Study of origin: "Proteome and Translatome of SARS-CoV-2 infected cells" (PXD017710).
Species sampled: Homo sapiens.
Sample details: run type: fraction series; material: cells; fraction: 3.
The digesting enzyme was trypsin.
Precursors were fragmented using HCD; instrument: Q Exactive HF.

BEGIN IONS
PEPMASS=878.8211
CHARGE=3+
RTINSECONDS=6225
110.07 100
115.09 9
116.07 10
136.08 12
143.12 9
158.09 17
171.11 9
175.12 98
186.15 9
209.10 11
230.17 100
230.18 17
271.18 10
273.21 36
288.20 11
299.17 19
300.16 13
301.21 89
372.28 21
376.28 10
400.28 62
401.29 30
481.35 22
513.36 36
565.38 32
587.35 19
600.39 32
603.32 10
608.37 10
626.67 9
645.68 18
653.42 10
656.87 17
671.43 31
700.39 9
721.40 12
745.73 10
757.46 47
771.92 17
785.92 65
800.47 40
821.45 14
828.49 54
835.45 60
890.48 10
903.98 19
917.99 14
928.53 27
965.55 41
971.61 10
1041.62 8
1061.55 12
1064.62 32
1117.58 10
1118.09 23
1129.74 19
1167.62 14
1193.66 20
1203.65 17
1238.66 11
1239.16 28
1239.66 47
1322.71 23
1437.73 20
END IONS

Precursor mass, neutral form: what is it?
2633.441 Da, found by subtracting 1.00728 from the m/z and multiplying the difference by 3.

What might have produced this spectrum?
* [+229.1629]-AVLSAEQLRDEEVHAGLGELLR: almost certain

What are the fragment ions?
175.12 (y1) | 288.20 (y2) | 401.29 (y3) | 587.35 (y5) | 757.46 (y7) | 828.49 (y8) | 965.55 (y9) | 1064.62 (y10) | 1193.66 (y11) | 1322.71 (y12) | 1437.73 (y13) | 917.99 (y16++) | 1061.55 (y19++) | 1118.09 (y20++) | 745.73 (y20+++) | 1167.62 (y21++) | 301.21 (b1) | 400.28 (b2) | 513.36 (b3) | 600.39 (b4) | 671.43 (b5) | 800.47 (b6) | 928.53 (b7) | 1041.62 (b8) | 656.87 (b10++) | 721.40 (b11++) | 785.92 (b12++) | 835.45 (b13++) | 903.98 (b14++) | 1117.58 (b19++) | 158.09 (y1-NH3) | 271.18 (y2-NH3) | 653.42 (b5-H2O) | 273.21 (a1) | 372.28 (a2) | 143.12 (internal-GL-CO) | 171.11 (internal-GL) | 209.10 (internal-HA) | 299.17 (internal-AGLG) | 300.16 (internal-LGE) | 110.07 (imm. H) | 230.17 (tag ion)